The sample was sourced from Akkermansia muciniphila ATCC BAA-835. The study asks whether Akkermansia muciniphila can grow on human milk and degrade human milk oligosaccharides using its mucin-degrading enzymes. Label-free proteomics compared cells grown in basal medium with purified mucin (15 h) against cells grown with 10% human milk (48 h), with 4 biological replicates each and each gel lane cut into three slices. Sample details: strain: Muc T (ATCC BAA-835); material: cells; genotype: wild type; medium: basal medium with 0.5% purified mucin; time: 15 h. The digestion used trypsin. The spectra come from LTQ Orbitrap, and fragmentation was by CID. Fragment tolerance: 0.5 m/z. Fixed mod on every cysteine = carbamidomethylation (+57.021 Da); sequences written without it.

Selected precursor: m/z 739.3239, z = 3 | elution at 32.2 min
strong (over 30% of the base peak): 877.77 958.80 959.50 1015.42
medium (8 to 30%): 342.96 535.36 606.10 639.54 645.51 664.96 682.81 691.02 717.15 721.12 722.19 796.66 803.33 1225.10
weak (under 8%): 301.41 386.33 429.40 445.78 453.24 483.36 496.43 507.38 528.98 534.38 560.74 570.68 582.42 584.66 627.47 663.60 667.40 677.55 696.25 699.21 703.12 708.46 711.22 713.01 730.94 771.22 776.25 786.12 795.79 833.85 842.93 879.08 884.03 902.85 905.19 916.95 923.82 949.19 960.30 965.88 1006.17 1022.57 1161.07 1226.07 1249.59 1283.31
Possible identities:
1. DAIYYCFYENPGEHNAPR (99%)
Precursor error: +3.1 ppm
Protein match: Sulfatase (Amuc_1074, B2UR15)
Position in protein: 455-472
Organism: Akkermansia muciniphila
Precursor neutral mass: 2214.950 Da
Stretches of unproven order: D1-A2, N10-N15, A16-R18
Fragment ions: 342.96 y3; 560.74 y10^2+; 639.54 y15^3+; 786.12 b6; 795.79 y13^2+; 877.77 y14^2+; 958.80 y15^2+; 1015.42 y16^2+; 1225.10 b9; 1226.07 b9 iso1; 1283.31 y11